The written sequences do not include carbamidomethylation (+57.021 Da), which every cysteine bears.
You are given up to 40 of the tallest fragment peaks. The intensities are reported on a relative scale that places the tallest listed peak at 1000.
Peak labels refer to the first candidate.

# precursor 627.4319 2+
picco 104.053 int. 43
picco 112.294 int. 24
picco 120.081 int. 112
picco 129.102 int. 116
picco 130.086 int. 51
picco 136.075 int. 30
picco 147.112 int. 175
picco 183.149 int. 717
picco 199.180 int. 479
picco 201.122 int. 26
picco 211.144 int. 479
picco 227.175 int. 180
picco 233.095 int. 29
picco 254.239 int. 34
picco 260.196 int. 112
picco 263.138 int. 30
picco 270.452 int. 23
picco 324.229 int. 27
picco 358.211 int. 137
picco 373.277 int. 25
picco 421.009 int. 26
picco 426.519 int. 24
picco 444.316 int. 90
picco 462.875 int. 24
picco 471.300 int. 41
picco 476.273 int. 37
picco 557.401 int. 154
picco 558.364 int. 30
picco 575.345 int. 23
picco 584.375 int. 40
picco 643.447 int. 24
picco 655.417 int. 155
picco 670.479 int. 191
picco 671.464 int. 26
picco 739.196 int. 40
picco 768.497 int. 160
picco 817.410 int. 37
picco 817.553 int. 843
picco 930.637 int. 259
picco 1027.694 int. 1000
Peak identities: 147.112 -> y1; 260.196 -> y2; 373.277 -> y3; 444.316 -> y4; 557.401 -> y5; 670.479 -> y6; 817.553 -> y7; 930.637 -> y8; 1027.694 -> y9; 227.175 -> b2; 324.229 -> b3; 584.375 -> b5; 129.102 -> y1-H2O; 130.086 -> y1-NH3; 199.180 -> a2; 183.149 -> int LP-CO; 211.144 -> int LP; 358.211 -> int PLF; 655.417 -> int PLFILA; 120.081 -> F immonium
Match: LLPLFILALLK
Confidence: very strong
Next best: none found
Mods: none; Calculated mass: 1252.8523 Da; Mass error: -2.4 ppm; Protein match: Protein transport protein SEC24 (NEMVEDRAFT_v1g142809, A7T276); Position in protein: 556-566; Species: Nematostella vectensis; Precursor neutral mass: 1252.849 Da; Order not fixed by the main ion series: none

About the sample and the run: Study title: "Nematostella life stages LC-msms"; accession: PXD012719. Sample species: Nematostella vectensis. The sample was digested using trypsin. Run on Q Exactive. Fragments with a clear isotope pattern were recalculated as singly charged ions.